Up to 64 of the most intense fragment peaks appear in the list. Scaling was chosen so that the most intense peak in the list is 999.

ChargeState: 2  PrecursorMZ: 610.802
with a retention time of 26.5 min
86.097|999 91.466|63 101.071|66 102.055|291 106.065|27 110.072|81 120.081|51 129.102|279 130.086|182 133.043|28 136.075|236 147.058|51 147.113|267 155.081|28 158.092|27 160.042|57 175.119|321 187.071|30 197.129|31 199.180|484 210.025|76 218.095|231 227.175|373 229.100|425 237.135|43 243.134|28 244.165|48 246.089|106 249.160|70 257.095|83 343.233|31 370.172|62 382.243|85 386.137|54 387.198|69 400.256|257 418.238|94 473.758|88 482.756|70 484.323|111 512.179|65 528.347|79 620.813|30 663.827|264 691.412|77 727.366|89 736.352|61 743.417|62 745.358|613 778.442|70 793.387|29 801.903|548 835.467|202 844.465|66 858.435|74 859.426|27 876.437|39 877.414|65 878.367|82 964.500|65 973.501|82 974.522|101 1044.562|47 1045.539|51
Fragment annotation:
| m/z | ion |
|---|---|
| 147.113 | y(1) +K |
| 343.233 | y(3) +PV |
| 400.256 | y(4) +G |
| 528.347 | y(5) +K |
| 691.412 | y(6) +Y |
| 778.442 | y(7) +S |
| 835.467 | y(8) +G |
| 418.238 | y(8)++ |
| 964.500 | y(9) +E |
| 482.756 | y(9)++ |
| 257.095 | b(2) +C(pyrocam)I |
| 386.137 | b(3) +E |
| 878.367 | b(8) |
| 129.102 | y(1)-H2O |
| 130.086 | y(1)-NH3 |
| 382.243 | y(4)-H2O |
| 473.758 | y(9)-H2O++ |
| 512.179 | b(5)-H2O |
| 229.100 | a(2) |
| 86.097 | immonium L/I |
| 102.055 | immonium E |
| 136.075 | immonium Y |
Best match: C(pyrocam)IEGSYKGPVK
Conf.: moderate
Other contenders: n/a
Measured neutral mass: 1219.589 Da

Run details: Sample: Homo sapiens. Sample details: material: urine; time: within 72 hours of birth; extract: MStern Blotting tryptic digest. Proteins were cut into peptides with trypsin. Instrument used: Q Exactive. Fragmentation used: HCD.